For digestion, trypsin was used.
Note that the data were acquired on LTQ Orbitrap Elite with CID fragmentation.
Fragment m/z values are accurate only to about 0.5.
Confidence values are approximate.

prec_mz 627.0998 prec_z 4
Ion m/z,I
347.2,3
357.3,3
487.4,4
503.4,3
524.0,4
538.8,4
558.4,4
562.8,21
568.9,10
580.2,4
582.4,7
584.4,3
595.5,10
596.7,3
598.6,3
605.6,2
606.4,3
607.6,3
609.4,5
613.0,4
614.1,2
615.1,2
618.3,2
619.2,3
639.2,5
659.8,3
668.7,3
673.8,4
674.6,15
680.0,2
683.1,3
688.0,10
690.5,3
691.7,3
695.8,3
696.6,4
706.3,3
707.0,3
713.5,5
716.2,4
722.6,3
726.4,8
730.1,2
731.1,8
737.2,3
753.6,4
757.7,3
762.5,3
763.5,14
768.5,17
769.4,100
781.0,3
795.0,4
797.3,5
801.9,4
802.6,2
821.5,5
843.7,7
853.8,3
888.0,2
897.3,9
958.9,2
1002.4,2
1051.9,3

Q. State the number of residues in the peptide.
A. The peptide is 23 residues long.

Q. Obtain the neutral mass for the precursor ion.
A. 2504.370 Da, which is the difference m/z − 1.00728 multiplied by 4.

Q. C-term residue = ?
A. That is lysine (K).

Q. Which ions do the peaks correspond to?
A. 503.4 = y5; 713.5 = y7 +PL; 688.0 = y19+++; 769.4 = y21+++ +ED; 897.3 = b16++; 768.5 = b21+++; 763.5 = y21-H2O+++ or y21-NH3+++

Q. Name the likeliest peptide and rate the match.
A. TVEDFPKKGISFKDISPLLADGK [0.99]

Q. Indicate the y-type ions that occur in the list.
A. y5, y7, y19 and y21.